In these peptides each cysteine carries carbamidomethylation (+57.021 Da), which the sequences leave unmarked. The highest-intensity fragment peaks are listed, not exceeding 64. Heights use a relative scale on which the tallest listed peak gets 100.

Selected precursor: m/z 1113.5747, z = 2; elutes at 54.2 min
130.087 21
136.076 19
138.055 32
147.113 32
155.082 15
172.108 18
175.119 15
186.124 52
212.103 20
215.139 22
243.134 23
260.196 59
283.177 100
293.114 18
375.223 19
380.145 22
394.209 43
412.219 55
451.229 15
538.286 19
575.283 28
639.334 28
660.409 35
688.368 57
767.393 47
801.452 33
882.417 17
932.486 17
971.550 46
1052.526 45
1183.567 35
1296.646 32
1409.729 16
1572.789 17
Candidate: LEPGKEYLIMGLDGATYDLK 99%
Modified residues: none; Error: +2.6 ppm; Share of listed intensity explained: 75%; From protein: C4a anaphylatoxin (LOC100059239, A0A9L0R7H5); Residues: 1677-1696; Organism: Equus caballus; Observed mass: 2225.135 Da
Peak assignments:
int(PGK)	283.18
y2	260.20
int(PGKEYL)	688.37
int(EPGK)	412.22
int(GK)	186.12
y7	767.39
y10	1052.53
y11	1183.57
y12	1296.65
y1	147.11
y5	639.33
int(PGKEY)	575.28
b2	243.13
int(TYD)	380.15
a2	215.14
y1-NH3	130.09
y4	538.29
imm(Y)	136.08
y3	375.22
int(EY)	293.11
y14	1572.79
y8	882.42
y13	1409.73
int(PG)	155.08

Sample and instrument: organism=Equus caballus. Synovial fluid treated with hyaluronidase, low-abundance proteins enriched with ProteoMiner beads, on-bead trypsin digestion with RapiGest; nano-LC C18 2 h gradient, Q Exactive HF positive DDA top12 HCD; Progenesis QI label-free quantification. Conditions of this sample: material: synovial fluid; health: osteochondrosis; extract: ProteoMiner low-abundance protein enrichment, on-bead tryptic digest. Digestion of the proteins employed trypsin.